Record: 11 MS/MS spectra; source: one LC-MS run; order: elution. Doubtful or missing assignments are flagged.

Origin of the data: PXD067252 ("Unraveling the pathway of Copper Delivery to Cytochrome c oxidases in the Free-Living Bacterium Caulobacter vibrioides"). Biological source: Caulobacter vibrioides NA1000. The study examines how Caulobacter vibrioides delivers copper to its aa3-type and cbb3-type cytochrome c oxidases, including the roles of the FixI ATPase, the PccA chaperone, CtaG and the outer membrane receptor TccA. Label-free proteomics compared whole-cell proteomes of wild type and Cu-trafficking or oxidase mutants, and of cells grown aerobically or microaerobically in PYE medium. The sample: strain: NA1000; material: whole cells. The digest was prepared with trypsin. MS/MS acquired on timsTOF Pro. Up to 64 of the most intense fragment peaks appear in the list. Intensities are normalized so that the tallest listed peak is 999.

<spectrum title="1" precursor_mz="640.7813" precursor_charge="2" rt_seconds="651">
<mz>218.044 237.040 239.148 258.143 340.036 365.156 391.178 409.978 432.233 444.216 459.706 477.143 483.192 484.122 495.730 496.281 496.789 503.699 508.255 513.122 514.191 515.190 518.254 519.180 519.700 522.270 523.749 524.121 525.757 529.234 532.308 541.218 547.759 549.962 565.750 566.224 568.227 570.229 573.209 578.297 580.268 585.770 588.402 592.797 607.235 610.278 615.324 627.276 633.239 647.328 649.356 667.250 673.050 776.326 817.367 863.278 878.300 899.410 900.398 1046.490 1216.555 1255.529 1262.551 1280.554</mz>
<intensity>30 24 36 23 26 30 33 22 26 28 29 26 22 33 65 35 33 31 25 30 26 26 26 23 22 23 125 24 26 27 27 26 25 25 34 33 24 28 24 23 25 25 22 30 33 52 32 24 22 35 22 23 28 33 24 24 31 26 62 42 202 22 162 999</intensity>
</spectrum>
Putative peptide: SM(+15.99)FDHDEKQK
Assignment confidence: 90%
Chemical formula: C53H81N15O20S
Bond coverage: 6 of 9
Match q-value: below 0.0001
Order not fixed by the main ion series: S1-M2, D4-H5, Q9-K10
Labelled peaks: y2-NH3 (258.143), b8^2+ (503.699), y8^2+ (523.749), y4 (532.308), b5-CH4SO (570.229), y5 (647.328), b7 (878.300), y7 (899.410), y8 (1046.490), parent (1280.554)

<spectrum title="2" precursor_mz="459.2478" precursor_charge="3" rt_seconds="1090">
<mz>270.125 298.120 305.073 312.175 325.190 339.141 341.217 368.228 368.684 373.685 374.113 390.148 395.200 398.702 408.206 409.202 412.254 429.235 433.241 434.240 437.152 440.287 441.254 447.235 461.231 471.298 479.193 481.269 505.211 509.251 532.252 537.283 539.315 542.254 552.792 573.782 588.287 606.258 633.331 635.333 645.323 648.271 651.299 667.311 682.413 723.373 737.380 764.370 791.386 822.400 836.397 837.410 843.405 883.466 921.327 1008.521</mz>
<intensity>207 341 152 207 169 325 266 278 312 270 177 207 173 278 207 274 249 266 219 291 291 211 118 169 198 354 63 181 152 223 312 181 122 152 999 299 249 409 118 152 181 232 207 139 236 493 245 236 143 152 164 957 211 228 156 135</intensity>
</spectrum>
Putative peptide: VTAPAVGGHSSAPPK
Assignment confidence: 90%
Chemical formula: C60H98N18O19
Bond coverage: 5 of 14
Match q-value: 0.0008
Order not fixed by the main ion series: V1-A3, P4-V6, H9-S11, P13-K15
Labelled peaks: int GGHS (339.141), y3 (341.217), y4 (412.254), y5-H2O (481.269), b12-H2O^2+ (509.251), b6 (539.315), y12^2+ (552.792), y7 (723.373), y9 (837.410)

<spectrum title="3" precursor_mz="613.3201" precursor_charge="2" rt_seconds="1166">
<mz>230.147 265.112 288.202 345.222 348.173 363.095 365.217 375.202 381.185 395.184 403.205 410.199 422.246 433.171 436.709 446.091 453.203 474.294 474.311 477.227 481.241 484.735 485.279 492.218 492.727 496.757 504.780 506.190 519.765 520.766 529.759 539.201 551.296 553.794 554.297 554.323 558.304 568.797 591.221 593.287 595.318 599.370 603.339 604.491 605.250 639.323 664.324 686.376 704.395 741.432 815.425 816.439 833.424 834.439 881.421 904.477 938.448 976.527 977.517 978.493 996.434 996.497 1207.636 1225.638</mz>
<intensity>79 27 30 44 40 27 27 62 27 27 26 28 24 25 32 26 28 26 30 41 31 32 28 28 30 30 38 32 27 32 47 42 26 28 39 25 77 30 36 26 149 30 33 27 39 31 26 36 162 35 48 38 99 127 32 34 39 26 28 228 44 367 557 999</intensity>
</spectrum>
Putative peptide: TKYETEVSLR
Assignment confidence: 90%
Chemical formula: C53H88N14O19
Bond coverage: 6 of 9
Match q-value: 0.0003
Order not fixed by the main ion series: T1-K2, V7-S8, L9-R10
Labelled peaks: b2 (230.147), y2 (288.202), a3 (365.217), b3-H2O (375.202), y4 (474.311), y9-H2O^2+ (553.794), y9-NH3^2+ (554.297), y5 (603.339), y6-H2O (686.376), y6 (704.395), y7-H2O (815.425), y7 (833.424), b8 (938.448), y8-H2O (978.493), y8 (996.497), parent (1225.638)

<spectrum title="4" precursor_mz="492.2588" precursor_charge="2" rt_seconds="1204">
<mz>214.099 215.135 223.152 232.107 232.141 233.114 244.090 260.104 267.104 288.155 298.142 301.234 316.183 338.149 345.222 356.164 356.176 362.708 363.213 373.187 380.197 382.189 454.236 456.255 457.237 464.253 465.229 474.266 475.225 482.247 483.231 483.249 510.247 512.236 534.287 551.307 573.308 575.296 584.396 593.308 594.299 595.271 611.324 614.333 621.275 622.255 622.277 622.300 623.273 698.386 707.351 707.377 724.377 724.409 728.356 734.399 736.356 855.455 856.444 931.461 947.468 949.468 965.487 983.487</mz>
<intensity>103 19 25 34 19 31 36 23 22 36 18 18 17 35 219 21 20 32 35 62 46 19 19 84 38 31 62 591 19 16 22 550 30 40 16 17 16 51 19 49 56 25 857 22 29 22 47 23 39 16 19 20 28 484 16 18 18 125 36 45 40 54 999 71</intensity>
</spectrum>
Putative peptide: QMLHEIGR
Assignment confidence: 99%
Chemical formula: C41H70N14O12S
Bond coverage: 6 of 7
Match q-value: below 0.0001
Order not fixed by the main ion series: G7-R8
Labelled peaks: a2 (232.107), y2 (232.141), b2 (260.104), y3 (345.222), b3-NH3 (356.164), y6^2+ (362.708), b3 (373.187), int MLH (382.189), y4-H2O (456.255), y4-NH3 (457.237), y4 (474.266), parent-H2O^2+ (483.249), b4 (510.247), y5-H2O (593.308), y5-NH3 (594.299), y5 (611.324), b5-H2O (621.275), b5-NH3 (622.255), y6-NH3 (707.377), y6 (724.409), y7 (855.455)

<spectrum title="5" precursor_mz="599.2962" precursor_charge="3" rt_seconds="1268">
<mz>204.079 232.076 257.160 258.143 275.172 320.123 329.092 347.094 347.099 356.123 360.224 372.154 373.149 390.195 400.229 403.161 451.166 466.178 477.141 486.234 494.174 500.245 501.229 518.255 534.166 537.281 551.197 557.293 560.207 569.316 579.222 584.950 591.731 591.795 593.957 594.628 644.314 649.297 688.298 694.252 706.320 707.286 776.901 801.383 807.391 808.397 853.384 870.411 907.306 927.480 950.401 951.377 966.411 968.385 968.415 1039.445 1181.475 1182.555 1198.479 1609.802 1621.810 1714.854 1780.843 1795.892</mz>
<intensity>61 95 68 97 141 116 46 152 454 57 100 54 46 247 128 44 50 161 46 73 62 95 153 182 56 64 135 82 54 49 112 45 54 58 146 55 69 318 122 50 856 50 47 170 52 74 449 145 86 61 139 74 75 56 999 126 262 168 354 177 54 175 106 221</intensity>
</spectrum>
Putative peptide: WGELKPNTPEHM(+15.99)AAAK
Assignment confidence: 90%
Chemical formula: C79H122N22O24S
Bond coverage: 8 of 15
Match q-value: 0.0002
Order not fixed by the main ion series: P6-T8, P9-E10, H11-M12, A13-K16
Labelled peaks: y4 (360.224), b3 (373.149), b4 (486.234), y6 (644.314), y14^2+ (776.901), b7-NH3 (808.397), y8-NH3 (853.384), y8 (870.411), y11 (1182.555), y15 (1609.802)
Apparently also in the isolation window: C(+57.02)ADFGMQDQK [z=2] - b2 (232.076), y2 (275.172), b3 (347.099), y3 (390.195), y4 (518.255), y5 (649.297), y6 (706.320), y8 (968.415), y9 (1039.445)

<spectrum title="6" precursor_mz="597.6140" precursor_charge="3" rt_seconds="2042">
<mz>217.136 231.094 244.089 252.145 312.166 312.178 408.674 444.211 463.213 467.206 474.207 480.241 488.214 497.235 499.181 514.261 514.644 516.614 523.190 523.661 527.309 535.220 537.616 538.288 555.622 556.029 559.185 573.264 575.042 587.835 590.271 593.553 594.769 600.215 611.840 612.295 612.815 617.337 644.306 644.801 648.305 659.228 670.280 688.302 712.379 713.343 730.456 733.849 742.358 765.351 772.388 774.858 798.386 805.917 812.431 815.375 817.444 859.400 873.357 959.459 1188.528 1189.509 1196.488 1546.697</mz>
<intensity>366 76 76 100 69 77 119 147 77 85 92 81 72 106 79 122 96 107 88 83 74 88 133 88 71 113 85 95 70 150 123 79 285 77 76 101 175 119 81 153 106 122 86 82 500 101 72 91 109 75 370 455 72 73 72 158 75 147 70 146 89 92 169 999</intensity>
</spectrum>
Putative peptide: MIGAMVDDVM(+15.99)GETLHR
Assignment confidence: 90%
Chemical formula: C73H123N21O25S3
Bond coverage: 6 of 15
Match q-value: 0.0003
Order not fixed by the main ion series: M1-I2, G3-M5, D7-V9, G11-L14, H15-R16
Labelled peaks: a2 (217.136), y2 (312.178), y10^2+ (594.769), y11^2+ (644.306), y6 (712.379), y14-NH3^2+ (765.351), y7 (859.400), y10 (1188.528), y14 (1546.697)

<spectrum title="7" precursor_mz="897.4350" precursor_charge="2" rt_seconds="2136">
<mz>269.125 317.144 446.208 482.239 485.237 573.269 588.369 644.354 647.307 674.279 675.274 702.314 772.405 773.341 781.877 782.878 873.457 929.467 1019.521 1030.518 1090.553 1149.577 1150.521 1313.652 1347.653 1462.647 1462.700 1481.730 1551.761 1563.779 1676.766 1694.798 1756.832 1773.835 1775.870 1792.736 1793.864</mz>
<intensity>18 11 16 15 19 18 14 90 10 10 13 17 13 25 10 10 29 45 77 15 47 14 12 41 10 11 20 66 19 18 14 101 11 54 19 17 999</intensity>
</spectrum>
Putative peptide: VPGNNYEFTQPIQMR
Assignment confidence: 90%
Chemical formula: C79H120N22O24S
Bond coverage: 6 of 14
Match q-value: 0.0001
Order not fixed by the main ion series: P2-N5, E7-F8, P11-R15
Labelled peaks: b5 (482.239), y5 (644.354), y6 (772.405), y7 (873.457), y9 (1149.577), b10 (1150.521), y14-H2O (1676.766), y14 (1694.798), parent (1793.864)
Apparently also in the isolation window: VMVDGAEAGC(+57.02)DVGGITLK [z=2] - b6 (573.269), y6 (588.369), b7 (702.314), y10 (1019.521), y11 (1090.553), y14 (1347.653)

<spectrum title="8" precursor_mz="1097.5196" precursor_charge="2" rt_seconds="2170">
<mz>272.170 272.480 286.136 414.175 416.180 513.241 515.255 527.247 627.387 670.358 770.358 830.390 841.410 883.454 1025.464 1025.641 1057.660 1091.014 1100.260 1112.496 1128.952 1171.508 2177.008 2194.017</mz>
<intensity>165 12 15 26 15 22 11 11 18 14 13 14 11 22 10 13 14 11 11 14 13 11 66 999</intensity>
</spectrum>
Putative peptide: FHEVWALAAGSWHGSGNDPR
Assignment confidence: 90%
Chemical formula: C99H136N30O28
Bond coverage: 7 of 19
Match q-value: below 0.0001
Order not fixed by the main ion series: F1-E3, W5-A6, A8-G10, W12-D18, P19-R20
Labelled peaks: y2 (272.170), b3 (414.175), b4 (513.241), b6 (770.358), y16^2+ (841.410), b7 (883.454), y9 (1025.464), y10 (1112.496), parent (2194.017)

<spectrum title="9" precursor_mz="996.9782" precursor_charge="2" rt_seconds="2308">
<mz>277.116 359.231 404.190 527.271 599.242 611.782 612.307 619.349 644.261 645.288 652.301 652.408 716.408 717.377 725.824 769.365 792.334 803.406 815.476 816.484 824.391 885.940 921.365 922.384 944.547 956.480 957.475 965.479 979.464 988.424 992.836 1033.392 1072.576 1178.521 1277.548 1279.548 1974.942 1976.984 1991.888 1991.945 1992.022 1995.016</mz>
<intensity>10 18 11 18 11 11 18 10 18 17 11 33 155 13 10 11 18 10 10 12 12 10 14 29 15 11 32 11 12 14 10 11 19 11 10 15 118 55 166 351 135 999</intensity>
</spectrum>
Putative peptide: QQFEQMEEQVPLM(+15.99)LAR
Assignment confidence: 90%
Chemical formula: C85H137N23O28S2
Bond coverage: 7 of 15
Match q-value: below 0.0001
Order not fixed by the main ion series: Q1-F3, E4-M6, E8-Q9, L12-M13, L14-R16
Labelled peaks: y3 (359.231), b3 (404.190), y5 (619.349), b5-NH3 (644.261), y6-CH4SO (652.408), y6 (716.408), b6 (792.334), y7 (815.476), b7 (921.365), b8-NH3 (1033.392), y9 (1072.576), b10 (1277.548)

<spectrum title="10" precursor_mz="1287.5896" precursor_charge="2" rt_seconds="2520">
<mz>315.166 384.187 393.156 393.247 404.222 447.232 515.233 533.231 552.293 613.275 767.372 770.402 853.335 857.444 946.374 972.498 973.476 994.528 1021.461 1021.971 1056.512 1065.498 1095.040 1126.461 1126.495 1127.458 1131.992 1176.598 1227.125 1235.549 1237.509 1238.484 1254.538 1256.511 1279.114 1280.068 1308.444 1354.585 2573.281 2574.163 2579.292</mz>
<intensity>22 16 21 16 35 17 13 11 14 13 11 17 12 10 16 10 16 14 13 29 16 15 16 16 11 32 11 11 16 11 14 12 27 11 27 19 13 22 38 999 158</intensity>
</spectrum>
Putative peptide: ATAAMSPDLLSYVQGGC(+57.02)GDEFTQR
Assignment confidence: 60%
Next best: something unlisted, probability 40%
Labelled peaks: b4 (315.166), y3 (404.222), b6-H2O (515.233), b6 (533.231), y18^2+ (1021.461), y18^2+ isotope (1021.971), y10 (1126.461), y11-NH3 (1237.509), y11 (1254.538), parent (2574.163)

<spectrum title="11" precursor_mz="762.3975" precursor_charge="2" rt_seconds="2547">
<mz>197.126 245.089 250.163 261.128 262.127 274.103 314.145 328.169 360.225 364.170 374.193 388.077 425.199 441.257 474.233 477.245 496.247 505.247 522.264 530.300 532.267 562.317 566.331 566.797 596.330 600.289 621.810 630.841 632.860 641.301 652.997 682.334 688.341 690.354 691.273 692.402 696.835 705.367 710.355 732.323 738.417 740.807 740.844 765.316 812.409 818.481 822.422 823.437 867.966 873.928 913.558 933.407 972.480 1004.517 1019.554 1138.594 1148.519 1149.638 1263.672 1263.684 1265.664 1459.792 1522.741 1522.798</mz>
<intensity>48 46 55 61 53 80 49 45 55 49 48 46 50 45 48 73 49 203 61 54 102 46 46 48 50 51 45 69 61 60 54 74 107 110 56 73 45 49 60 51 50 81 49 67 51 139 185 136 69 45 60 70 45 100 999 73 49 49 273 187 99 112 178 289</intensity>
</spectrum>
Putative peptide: LM(+15.99)PFPVIDVTYGR
Assignment confidence: 90%
Chemical formula: C71H110N16O19S
Bond coverage: 5 of 12
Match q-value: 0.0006
Order not fixed by the main ion series: L1-M2, P3-F4, P5-V6, D8-V9, T10-R13
Labelled peaks: b2 (261.128), y4 (496.247), b4 (505.247), y6 (710.355), y7 (823.437), y9 (1019.554), y11 (1263.672)